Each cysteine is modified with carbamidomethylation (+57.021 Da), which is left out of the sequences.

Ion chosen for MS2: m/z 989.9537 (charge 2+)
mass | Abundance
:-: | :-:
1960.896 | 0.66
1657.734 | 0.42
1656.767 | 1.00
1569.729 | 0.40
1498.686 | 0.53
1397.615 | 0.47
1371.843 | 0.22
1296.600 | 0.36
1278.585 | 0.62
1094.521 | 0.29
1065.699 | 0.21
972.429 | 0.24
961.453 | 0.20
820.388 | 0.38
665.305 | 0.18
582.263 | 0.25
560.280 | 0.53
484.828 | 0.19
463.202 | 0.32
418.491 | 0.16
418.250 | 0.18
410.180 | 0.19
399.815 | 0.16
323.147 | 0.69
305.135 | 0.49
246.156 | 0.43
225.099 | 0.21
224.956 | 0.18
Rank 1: NAHSATTW[Oxidation]SGQYVGGAEAR (confidence 0.90)
Chemical formula: C83H123N27O30 | Calculated mass: 1977.8929 Da | Share of listed intensity explained: 66% | Precursor neutral mass: 1977.893 Da | Residues whose order the peaks leave open: N1-H3, G10-V13, G14-E17, A18-R19
Peak identities: 225.099 [int. HS], 246.156 [y2], 305.135 [b3-H2O], 323.147 [b3], 410.180 [b4], 463.202 [b5-H2O], 560.280 [y6], 582.263 [b6], 665.305 [b7-H2O], 972.429 [b9], 1094.521 [y11], 1278.585 [y12-H2O], 1296.600 [y12], 1498.686 [y14], 1569.729 [y15], 1656.767 [y16]

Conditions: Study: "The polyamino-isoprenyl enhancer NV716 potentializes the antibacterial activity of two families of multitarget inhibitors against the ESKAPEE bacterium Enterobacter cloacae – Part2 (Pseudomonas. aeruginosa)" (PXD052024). Sample organism: Pseudomonas aeruginosa BWHPSA046. The sample: strain: PAO1; material: total cell lysate; extract: streptavidin enrichment of desthiobiotin-clicked proteins. Enzymatic digestion was performed using trypsin. For these measurements the instrument was Q Exactive Plus. Multiply charged fragments may be listed at their singly charged m/z, since the data were charge-deconvoluted.